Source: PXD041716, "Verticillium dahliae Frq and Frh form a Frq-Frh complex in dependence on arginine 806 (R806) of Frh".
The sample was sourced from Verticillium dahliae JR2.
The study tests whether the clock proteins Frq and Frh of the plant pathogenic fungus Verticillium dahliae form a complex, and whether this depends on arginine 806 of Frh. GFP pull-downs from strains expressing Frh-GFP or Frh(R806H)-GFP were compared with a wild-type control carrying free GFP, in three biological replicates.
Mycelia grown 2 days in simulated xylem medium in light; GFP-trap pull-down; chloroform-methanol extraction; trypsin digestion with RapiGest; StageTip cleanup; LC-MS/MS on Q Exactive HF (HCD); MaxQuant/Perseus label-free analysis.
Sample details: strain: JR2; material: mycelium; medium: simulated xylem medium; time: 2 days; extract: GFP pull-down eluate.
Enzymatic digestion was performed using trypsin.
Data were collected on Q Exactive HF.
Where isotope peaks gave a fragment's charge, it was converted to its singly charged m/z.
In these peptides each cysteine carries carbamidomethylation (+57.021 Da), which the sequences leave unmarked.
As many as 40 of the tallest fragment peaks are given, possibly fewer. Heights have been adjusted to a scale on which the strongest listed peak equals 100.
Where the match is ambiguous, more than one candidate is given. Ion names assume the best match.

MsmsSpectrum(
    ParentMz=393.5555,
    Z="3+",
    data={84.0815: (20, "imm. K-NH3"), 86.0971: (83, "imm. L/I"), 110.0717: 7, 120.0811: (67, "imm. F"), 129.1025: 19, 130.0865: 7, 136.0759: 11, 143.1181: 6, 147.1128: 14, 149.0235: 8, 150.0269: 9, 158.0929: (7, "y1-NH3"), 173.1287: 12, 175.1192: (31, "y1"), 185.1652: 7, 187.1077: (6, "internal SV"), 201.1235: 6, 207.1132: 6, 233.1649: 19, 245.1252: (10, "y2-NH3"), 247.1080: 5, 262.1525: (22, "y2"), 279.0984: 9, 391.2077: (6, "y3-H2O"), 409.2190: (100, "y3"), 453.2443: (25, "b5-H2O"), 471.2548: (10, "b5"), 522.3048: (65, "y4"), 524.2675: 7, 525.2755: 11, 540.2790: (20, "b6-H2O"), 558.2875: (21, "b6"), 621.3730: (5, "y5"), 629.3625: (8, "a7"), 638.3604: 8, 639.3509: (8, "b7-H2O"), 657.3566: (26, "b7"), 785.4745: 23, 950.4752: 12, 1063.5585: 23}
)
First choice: KGLGN(deam)SVIFSR
Posterior probability: 0.90
Modifications: deamidation on N5; Elemental formula: C52H87N15O16; Share of listed intensity explained: 70%; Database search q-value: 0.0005; Protein match: Ribosomal eL28/Mak16 domain-containing protein (BJF96_g4611, A0A2J8DQP3); Position in protein: 28-38; Protein's organism: Verticillium dahliae; Residues whose order the peaks leave open: K1-N5